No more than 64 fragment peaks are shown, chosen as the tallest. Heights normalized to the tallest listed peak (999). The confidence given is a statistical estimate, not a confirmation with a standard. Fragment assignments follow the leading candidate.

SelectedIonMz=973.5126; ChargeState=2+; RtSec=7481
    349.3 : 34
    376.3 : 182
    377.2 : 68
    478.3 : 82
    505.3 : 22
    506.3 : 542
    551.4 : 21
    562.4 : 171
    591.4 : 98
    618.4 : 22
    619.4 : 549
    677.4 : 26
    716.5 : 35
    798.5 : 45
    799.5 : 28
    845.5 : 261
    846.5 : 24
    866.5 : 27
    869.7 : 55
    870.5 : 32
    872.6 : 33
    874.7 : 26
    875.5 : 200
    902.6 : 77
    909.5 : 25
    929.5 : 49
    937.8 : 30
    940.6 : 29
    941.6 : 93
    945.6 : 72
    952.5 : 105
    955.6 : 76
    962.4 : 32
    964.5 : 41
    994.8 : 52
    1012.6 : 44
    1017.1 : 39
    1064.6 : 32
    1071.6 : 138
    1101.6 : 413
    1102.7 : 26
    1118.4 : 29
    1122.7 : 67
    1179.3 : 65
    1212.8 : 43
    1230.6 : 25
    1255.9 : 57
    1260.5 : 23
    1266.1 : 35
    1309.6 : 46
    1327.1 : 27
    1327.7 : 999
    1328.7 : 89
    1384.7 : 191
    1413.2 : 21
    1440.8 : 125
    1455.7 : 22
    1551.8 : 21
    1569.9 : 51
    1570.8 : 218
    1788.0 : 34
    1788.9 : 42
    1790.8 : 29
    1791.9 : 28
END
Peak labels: y1 +K[+229.1629] (376.3), y3 +AD (562.4), y4 +D (677.4), y6 +PT (875.5), y8 +PE (1101.6), y8++ (551.4), y9 +E (1230.6), y10 +P (1327.7), y11 +I (1440.8), y12 +E (1569.9), b1 +[+229.1629]-F (377.2), b2 +E (506.3), b3 +I (619.4), b4 +P (716.5), b5 +E (845.5), b7 +PE (1071.6), b10 +PTD (1384.7), b11 +A (1455.7), b12 +D (1570.8), y12-H2O (1551.8), a1 (349.3), a2 (478.3), a3 (591.4), b5 isotope (846.5), y8 isotope (1102.7), y10 isotope (1328.7)
Proposed peptides:
* [+229.1629]-FEIPEPEPTDADK[+229.1629]	near certain, 99%
Elemental formula: C82[13C]8H138N16[15N]2O29
Monoisotopic mass: 1945.0086 Da
Backbone bonds with an ion: 10 of 12
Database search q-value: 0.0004
From protein: Son of sevenless homolog 2 (SOS2, Q07890)
Location: 646-658
Organism: Homo sapiens
Residues the ladder does not order: P6-E7, P8-T9

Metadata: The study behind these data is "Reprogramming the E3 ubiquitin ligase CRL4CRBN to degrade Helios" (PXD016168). Sampled organism(s): Homo sapiens. Conditions of this sample: run type: fraction series; strain: Jurkat; material: cells; health: T-cell acute lymphoblastic leukemia cell line; time: 4 hours; tmt channels: vehicle (DMSO) x3, ALV1 1 µM, ALV2 1 µM; fraction: 22. The digesting enzyme was trypsin. Mass spectrometer: Orbitrap Fusion Lumos. Fragmentation method: CID. Low-resolution MS/MS; allow 0.5 m/z on fragment masses.